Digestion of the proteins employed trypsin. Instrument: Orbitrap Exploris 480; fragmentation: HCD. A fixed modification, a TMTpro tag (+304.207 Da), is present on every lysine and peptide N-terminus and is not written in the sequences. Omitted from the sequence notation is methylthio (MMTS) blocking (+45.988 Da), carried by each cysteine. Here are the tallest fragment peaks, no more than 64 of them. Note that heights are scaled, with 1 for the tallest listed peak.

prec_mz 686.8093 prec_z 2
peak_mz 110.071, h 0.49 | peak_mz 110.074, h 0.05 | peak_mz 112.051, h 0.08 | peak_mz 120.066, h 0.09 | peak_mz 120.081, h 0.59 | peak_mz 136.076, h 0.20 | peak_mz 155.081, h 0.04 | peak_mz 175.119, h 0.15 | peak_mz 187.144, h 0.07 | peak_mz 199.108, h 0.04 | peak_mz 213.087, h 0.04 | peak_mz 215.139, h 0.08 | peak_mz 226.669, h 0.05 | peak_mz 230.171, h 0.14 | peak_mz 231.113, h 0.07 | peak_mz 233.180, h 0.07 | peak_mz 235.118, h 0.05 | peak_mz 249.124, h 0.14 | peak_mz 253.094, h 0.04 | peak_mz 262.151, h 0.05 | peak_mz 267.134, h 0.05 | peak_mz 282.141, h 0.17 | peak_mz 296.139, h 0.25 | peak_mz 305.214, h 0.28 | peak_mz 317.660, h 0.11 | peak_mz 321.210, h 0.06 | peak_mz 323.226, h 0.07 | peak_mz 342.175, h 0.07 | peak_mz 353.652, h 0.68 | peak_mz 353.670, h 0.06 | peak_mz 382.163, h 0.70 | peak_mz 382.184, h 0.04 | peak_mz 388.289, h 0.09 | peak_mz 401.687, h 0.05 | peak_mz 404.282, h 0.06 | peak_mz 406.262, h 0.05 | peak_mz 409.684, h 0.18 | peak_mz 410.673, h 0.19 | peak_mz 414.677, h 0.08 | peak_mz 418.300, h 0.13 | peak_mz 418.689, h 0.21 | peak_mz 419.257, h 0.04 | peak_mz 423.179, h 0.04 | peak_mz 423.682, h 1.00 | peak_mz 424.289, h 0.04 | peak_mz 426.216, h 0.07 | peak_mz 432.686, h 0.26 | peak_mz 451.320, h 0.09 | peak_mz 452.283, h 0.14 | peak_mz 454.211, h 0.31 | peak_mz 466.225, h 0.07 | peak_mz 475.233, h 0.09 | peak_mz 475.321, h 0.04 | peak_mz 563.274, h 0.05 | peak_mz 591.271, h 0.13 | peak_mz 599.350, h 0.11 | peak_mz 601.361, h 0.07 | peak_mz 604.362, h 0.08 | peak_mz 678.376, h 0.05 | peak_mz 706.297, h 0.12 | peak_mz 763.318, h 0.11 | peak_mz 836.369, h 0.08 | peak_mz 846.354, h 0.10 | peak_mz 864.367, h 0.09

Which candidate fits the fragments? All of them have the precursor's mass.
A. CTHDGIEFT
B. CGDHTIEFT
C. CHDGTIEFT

Which one? C, CHDGTIEFT.

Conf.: near certain
Fragment matches: 110.071 = Imm-H, 120.066 = y1, 120.081 = Imm-F, 187.144 = int TI-CO, 215.139 = int TI, 249.124 = y2-H2O, 253.094 = int HD, 267.134 = y2, 305.214 = cleaved tag, 382.163 = b4 2+, 423.682 = b5-H2O 2+, 426.216 = a1, 432.686 = b5 2+, 454.211 = b1, 563.274 = a2, 591.271 = b2, 706.297 = b3, 763.318 = b4, 836.369 = a5, 846.354 = b5-H2O, 864.367 = b5